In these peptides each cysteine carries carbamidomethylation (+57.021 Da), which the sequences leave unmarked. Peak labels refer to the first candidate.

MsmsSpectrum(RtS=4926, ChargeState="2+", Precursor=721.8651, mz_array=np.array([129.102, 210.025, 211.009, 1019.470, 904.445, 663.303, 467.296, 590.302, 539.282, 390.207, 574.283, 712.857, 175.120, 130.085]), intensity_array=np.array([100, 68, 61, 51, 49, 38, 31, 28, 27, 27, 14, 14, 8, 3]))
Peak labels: y1 +R 175.120, y3 +SQ 390.207, y6 +SAD 663.303, y9 +GAL 904.445, y10 +D 1019.470, y11 2+ +K 574.283, b5 539.282, precursor-H2O 2+ 712.857
Assignment: [Gln->pyro-Glu]-QALKDGALSADSQR
Est. probability: 90%
Modified residues: cyclisation to pyroglutamate on the N-terminus; Chemical formula: C59H99N19O23; Calculated monoisotopic mass: 1441.7161 Da; Matched intensity: 44%; Protein match: Multidrug efflux RND membrane fusion protein MexC (mexC, Q88J32); Residues: 226-239; Species: Pseudomonas putida

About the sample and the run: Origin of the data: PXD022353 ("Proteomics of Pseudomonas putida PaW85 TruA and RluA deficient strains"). The biological source of the sample is Pseudomonas putida KT2440. Sample details: strain: PaW85 (KT2440 isogenic); material: whole cells; genotype: rluA deletion; medium: M9 glucose + casamino acids; time: mid-log phase. Digest: trypsin. The spectra were recorded on LTQ Orbitrap XL.